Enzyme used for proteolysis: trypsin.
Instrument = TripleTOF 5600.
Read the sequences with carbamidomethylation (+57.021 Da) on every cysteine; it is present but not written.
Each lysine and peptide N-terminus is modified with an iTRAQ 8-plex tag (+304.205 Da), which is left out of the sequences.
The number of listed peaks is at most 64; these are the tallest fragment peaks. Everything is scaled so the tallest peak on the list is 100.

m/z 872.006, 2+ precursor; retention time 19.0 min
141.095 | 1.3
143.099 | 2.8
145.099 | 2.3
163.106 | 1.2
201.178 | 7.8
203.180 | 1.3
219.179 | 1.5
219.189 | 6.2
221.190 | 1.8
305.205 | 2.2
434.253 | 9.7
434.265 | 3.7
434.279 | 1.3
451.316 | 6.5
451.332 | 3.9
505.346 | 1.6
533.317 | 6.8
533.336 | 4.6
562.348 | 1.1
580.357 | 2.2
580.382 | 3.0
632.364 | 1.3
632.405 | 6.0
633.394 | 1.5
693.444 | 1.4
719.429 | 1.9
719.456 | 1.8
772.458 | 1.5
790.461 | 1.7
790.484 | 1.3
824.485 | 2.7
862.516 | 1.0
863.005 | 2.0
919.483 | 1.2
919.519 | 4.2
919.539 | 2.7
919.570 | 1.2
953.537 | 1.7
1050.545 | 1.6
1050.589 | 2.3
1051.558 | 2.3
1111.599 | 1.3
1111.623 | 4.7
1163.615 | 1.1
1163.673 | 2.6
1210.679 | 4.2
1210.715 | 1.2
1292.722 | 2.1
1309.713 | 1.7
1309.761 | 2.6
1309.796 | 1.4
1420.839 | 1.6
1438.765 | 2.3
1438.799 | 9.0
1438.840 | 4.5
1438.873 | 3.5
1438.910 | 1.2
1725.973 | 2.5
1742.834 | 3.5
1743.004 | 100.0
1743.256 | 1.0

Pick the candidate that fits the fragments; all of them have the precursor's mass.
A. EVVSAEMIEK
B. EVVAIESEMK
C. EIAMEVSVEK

A, which is EVVSAEMIEK. Looking at matched b and y ions, we get 15 for A, 6 for B and 5 for C.

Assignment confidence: secure
Ions assigned: 451.316 y1+, 580.357 y2+, 693.444 y3+, 824.485 y4+, 953.537 y5+, 1111.599 y7+, 1210.679 y8+, 1309.713 y9+, 434.253 b1+, 533.317 b2+, 719.429 b4+, 790.461 b5+, 919.519 b6+, 1050.545 b7+, 1163.615 b8+, 562.348 y2-H2O+, 1292.722 y9-NH3+, 772.458 b5-H2O+, 863.005 precursor-H2O++